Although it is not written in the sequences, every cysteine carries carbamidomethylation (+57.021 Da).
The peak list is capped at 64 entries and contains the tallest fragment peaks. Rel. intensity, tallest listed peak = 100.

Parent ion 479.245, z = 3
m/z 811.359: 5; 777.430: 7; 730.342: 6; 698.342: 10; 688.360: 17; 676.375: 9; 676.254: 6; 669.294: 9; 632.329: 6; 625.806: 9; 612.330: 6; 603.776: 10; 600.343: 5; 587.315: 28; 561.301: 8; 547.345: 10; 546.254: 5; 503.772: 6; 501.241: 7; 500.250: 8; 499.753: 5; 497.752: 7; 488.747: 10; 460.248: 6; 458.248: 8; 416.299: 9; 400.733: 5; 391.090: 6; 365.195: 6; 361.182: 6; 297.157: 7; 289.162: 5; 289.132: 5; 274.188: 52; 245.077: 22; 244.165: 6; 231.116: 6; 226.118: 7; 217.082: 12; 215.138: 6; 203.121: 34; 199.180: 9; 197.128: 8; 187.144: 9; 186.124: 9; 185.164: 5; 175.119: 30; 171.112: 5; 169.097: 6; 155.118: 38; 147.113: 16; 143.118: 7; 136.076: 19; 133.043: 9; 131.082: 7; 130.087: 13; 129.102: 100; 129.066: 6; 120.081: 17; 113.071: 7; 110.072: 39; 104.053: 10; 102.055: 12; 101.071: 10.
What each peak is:
y1 +R: 175.119
y3 +LK: 416.299
y4 +M: 547.345
y5 +E: 676.375
y6 +T: 777.430
y9++ +ASA: 503.772
y11++ +DE: 625.806
b2 +GK: 186.124
b2-NH3: 169.097
Imm-E: 102.055
Imm-M: 104.053
ID: GKDEASATEMLKR [90%]
Modifications: none; Chemical formula: C58H102N18O22S; Calculated mass: 1434.7137 Da; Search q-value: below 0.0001; Protein match: Spectrin beta chain (NEMVEDRAFT_v1g165235, A7S1C0); Residues: 1601-1613; Taxon: Nematostella vectensis

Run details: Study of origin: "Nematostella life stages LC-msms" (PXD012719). Sample source (organism): Nematostella vectensis. Proteins were cut into peptides with trypsin. For these measurements the instrument was Q Exactive and fragmentation was done by HCD.